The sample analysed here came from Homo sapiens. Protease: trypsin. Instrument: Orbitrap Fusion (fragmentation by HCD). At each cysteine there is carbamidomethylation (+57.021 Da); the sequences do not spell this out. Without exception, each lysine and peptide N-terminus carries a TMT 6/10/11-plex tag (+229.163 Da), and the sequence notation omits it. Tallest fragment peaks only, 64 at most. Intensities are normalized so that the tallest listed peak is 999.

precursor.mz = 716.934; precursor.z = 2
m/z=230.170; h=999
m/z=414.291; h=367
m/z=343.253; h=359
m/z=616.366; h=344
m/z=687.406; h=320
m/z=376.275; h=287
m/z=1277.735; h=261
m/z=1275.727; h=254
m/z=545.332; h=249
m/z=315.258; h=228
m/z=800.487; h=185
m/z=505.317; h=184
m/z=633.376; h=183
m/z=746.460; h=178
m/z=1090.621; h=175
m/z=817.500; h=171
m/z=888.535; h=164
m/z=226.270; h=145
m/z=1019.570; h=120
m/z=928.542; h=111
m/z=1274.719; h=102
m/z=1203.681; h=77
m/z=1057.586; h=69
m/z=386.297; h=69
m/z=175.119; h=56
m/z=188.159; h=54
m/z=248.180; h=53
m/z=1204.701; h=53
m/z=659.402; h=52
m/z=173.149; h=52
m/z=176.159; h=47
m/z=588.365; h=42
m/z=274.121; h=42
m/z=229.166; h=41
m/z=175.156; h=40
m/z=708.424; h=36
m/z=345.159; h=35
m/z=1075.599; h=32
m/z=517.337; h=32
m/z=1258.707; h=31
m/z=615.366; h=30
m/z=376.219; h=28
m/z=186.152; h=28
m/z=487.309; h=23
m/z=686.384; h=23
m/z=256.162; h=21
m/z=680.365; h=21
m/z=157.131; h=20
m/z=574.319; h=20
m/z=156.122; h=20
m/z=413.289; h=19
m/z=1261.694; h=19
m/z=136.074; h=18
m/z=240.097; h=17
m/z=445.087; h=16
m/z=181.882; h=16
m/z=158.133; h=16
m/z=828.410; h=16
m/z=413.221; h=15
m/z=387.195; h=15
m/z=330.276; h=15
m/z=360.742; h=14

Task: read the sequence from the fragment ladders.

The precursor ion (m/z 716.934, charge 2+) has a neutral mass of 1431.853 Da.

Reading the y ions from the C-terminus, with water plus a proton (19.018) as the start:
y1 376.275: +357.257 = K(+229.16)
y2 505.317: +129.042 = E
y3 633.376: +128.059 = Q
y4 746.460: +113.084 = L/I
y5 817.500: +71.040 = A
y6 888.535: +71.035 = A
y7 1019.570: +131.035 = M
y8 1090.621: +71.051 = A
From the last y ion to the intact peptide (MH+): 342.24 = L/I with the terminal +229.16

Reading from the N-terminal end, the b series starts at a proton (1.007):
b1 343.253: +342.246 = L/I with the terminal +229.16
b2 414.291: +71.038 = A
b3 545.332: +131.041 = M
b4 616.366: +71.034 = A
b5 687.406: +71.040 = A
b6 800.487: +113.081 = L/I
b7 928.542: +128.055 = Q
b8 1057.586: +129.044 = E
Going from the last b ion to the whole peptide (MH+ minus water): 357.26 = K(+229.16)

Answer: the peptide is LAMAALQEK, with calculated mass 1431.853 Da. The ladders do not distinguish L from I.

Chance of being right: 0.99
Interpreted peaks: 230.170 whole tag | 274.121 int(AMA) | 315.258 a1 | 343.253 b1 | 345.159 int(AMAA) | 376.275 y1 | 386.297 a2 | 414.291 b2 | 487.309 y2-H2O | 505.317 y2 | 517.337 a3 | 545.332 b3 | 615.366 y3-H2O | 616.366 b4 | 633.376 y3 | 687.406 b5 | 708.424 precursor-NH3²⁺ | 746.460 y4 | 800.487 b6 | 817.500 y5 | 888.535 y6 | 928.542 b7 | 1019.570 y7 | 1057.586 b8 | 1090.621 y8